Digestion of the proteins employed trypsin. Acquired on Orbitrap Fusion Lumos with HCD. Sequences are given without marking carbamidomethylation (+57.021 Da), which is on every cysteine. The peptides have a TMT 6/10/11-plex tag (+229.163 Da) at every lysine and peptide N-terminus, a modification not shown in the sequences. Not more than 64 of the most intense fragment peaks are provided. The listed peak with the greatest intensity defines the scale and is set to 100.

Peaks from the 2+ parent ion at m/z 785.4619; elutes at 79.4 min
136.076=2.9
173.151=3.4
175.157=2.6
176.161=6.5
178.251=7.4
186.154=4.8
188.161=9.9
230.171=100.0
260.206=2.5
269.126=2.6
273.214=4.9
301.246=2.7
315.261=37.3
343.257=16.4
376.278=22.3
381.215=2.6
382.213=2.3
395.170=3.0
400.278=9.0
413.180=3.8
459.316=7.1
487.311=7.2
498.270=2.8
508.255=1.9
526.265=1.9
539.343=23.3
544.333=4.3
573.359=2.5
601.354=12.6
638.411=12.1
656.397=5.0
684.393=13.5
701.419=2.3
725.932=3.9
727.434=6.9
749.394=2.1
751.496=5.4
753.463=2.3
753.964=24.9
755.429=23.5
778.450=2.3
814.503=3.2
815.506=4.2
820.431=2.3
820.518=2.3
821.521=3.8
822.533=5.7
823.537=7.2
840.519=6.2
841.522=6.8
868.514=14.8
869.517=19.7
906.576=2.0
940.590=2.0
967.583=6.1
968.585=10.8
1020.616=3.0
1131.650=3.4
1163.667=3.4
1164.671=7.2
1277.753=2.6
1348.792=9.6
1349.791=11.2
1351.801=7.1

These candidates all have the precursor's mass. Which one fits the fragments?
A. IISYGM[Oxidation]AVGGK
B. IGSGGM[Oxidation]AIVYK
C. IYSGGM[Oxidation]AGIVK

B
Tally of matched b and y ions: 2 for A, 10 for B and 2 for C.

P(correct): 0.99
Assignments: y1 = 376.278; y2 = 539.343; y3 = 638.411; y4 = 751.496; y5 = 822.533; b1 = 343.257; b2 = 400.278; b3 = 487.311; b4 = 544.333; b5 = 601.354; y10-CH4SO = 1163.667; b6-CH4SO = 684.393; b7-CH4SO = 755.429; b8-CH4SO = 868.514; b9-CH4SO = 967.583; a1 = 315.261; a3 = 459.316; a5 = 573.359; parent-CH4SO++ = 753.463; Y immonium = 136.076; whole tag = 230.171